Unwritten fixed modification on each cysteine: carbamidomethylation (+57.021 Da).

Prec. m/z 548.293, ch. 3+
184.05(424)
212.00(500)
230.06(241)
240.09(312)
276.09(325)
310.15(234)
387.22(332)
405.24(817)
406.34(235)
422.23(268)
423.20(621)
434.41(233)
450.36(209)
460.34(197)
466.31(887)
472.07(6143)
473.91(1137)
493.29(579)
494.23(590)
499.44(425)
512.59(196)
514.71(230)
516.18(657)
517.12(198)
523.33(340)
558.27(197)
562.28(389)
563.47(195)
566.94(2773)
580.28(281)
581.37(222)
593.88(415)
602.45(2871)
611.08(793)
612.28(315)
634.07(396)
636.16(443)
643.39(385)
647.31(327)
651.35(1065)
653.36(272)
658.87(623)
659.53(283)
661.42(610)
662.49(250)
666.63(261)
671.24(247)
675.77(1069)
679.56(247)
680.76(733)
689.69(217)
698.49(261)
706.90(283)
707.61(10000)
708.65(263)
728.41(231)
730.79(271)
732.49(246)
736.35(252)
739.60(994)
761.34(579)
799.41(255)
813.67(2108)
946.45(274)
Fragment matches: 707.61 (y13²⁺), 472.07 (y13³⁺), 602.45 (y11²⁺), 566.94 (y10²⁺), 473.91 (y8²⁺), 675.77 (b13-H2O²⁺ or b13-NH3²⁺), 739.60 (b14-H2O²⁺), 466.31 (y13-H2O³⁺ or y13-NH3³⁺), 405.24 (y3), 658.87 (y12²⁺), 761.34 (y6), 523.33 (y9²⁺), 387.22 (y3-H2O), 647.31 (y5), 276.09 (y2), 580.28 (b6-H2O), 946.45 (y8), 422.23 (b4-H2O), 230.06 (b2), 406.34 (y3 M+1)
Interpretation: QTPLASVGKNLEEKE (99%)
PTMs: none | Molecular formula: C70H119N19O26 | Theoretical neutral mass: 1641.8574 Da | Matched intensity: 63% | Bond coverage: 10 of 14 | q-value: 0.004 | Source protein: Meiotically up-regulated gene 64 protein (mug64, Q10253) | Observed mass: 1641.857 Da

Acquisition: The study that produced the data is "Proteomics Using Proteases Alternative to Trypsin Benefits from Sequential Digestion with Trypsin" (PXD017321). The biological source of the sample is Schizosaccharomyces pombe OY26. Experimental condition: strain: oy26; material: whole cell lysate; extract: in-gel digest with GluC. Protease: Glu-C. Spectra were acquired by CID fragmentation; the instrument was LTQ Orbitrap Elite. Fragments were measured at unit resolution, so match them within 0.5 m/z.